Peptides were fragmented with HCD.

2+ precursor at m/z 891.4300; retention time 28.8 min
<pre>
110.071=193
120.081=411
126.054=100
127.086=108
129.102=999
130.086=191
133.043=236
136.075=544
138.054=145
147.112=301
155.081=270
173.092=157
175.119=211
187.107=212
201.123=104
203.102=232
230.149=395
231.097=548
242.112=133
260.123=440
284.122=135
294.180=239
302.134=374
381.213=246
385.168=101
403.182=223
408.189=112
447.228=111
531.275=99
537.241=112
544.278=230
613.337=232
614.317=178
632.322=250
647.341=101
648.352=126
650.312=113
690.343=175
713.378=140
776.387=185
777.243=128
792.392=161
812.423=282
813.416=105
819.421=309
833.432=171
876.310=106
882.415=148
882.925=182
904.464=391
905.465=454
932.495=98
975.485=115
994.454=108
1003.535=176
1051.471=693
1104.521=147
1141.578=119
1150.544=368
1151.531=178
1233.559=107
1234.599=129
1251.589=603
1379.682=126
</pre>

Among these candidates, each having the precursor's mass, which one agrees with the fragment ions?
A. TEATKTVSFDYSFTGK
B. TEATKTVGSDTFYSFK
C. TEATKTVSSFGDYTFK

TEATKTVGSDTFYSFK, option B.

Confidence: near certain
Annotated peaks: y1-H2O (129.102), y9 (1051.471), y11 (1251.589), b2 (231.097), immonium Y (136.075), immonium F (120.081), int. TK (230.149), b3 (302.134), y10 (1150.544), y1 (147.112), int. AT-H2O (155.081), b6 (632.322), y3 (381.213), y2 (294.180), a2 (203.102), y4 (544.278), b4 (403.182), y1-NH3 (130.086), y14++ (776.387), precursor-NH3++ (882.925), b6-H2O (614.317), y12++ (690.343), y6 (792.392), int. AT (173.092), b7-H2O (713.378), b3-H2O (284.122), y12 (1379.682), y8 (994.454), int. TV (201.123), b4-H2O (385.168), b5 (531.275)
Further peaks fit a co-eluting peptide: DFC[Carbamidomethyl]GC[Carbamidomethyl]HVAWSGSQLR (2+, m/z 890.39): y1 (175.119), y6 (647.341), b6 (777.243), b7 (876.310), y8 (904.464), y9 (1003.535)